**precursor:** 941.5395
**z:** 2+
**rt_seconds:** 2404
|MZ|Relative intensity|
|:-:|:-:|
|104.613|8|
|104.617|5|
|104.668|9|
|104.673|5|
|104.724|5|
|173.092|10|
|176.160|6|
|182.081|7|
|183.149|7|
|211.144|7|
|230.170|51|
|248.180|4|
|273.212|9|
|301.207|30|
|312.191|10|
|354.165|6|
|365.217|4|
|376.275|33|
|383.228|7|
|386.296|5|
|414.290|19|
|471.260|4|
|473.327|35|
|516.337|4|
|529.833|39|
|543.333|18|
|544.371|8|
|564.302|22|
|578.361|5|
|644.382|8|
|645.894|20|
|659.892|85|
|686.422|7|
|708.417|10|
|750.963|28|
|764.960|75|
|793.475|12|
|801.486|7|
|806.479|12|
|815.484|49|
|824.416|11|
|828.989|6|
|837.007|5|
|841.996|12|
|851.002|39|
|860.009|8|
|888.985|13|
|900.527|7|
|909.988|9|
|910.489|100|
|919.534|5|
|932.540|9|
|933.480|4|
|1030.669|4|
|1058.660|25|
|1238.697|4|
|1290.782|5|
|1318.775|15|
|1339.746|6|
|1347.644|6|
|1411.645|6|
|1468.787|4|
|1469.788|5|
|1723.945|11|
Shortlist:
  (+229.16)-AIETGK(+229.16)PYPITAY, probability 0.99
Modified residues: a TMT 6/10/11-plex tag on the N-terminus and a TMT 6/10/11-plex tag on K6 | Theoretical neutral mass: 1881.0653 Da | Intensity explained: 63% | Backbone bonds with an ion: 11 of 12 | Neutral mass: 1881.064 Da
Fragment ions: b8++ 659.892, b10++ 764.960, tag ion 230.170, b11++ 815.484, b6++ 529.833, b12++ 851.002, b1 301.207, b6 1058.660, y5 564.302, b2 414.290, b3 543.333, b8 1318.775, b12-H2O++ 841.996, b11-H2O++ 806.479, y7 824.416, b9++ 708.417, internal TA 173.092, internal PIT 312.191, p-H2O++ 932.540, a1 273.212, b4 644.382, internal PITA 383.228, internal PI-CO 183.149, internal PI 211.144, y1 182.081, y10 1339.746, y3 354.165, a2 386.296, a8 1290.782, b7++ 578.361, y11 isotope 1469.788, a6 1030.669, y11 1468.787, y9 1238.697, internal TGK(+229.16) 516.337, internal PYPI 471.260

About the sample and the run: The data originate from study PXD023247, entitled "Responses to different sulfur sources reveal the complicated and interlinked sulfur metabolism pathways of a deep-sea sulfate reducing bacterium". The sample was prepared from Oceanidesulfovibrio marinus. Sample conditions: run type: fraction series; strain: CS1; material: cells. Digestion enzyme: trypsin. Data were collected with HCD fragmentation on Q Exactive Plus.